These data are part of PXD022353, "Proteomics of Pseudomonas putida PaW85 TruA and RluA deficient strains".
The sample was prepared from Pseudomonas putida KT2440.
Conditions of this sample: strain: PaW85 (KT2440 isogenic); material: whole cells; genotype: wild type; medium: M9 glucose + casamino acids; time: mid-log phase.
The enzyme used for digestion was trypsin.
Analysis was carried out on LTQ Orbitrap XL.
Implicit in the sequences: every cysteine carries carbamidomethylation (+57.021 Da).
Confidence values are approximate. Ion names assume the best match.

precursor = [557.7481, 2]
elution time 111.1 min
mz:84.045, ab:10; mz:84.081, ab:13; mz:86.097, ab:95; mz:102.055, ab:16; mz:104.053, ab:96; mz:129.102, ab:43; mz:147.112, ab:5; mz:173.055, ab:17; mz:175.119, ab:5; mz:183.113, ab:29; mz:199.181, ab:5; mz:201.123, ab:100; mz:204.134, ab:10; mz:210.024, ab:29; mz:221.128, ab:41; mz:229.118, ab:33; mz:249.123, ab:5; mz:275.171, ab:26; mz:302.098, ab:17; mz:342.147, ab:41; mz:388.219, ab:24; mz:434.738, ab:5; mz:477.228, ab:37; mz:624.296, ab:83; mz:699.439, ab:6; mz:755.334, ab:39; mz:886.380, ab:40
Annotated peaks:
m/z 147.112: y1 +K
m/z 204.134: y2 +G
m/z 275.171: y3 +A
m/z 477.228: y5 +SD
m/z 624.296: y6 +F
m/z 755.334: y7 +M
m/z 886.380: y8 +M
m/z 229.118: b2 +EV
m/z 129.102: y1-18
m/z 342.147: b3-18
m/z 102.055: a1
m/z 201.123: a2
m/z 84.045: imm E-18
m/z 84.081: imm K-17
m/z 104.053: imm M
Proposed sequence: EVMMFSDAGK [near certain]
Mods: none; Chemical formula: C47H75N11O16S2; Theoretical neutral mass: 1113.4835 Da; Source protein: DNA gyrase subunit A (gyrA, Q88M08)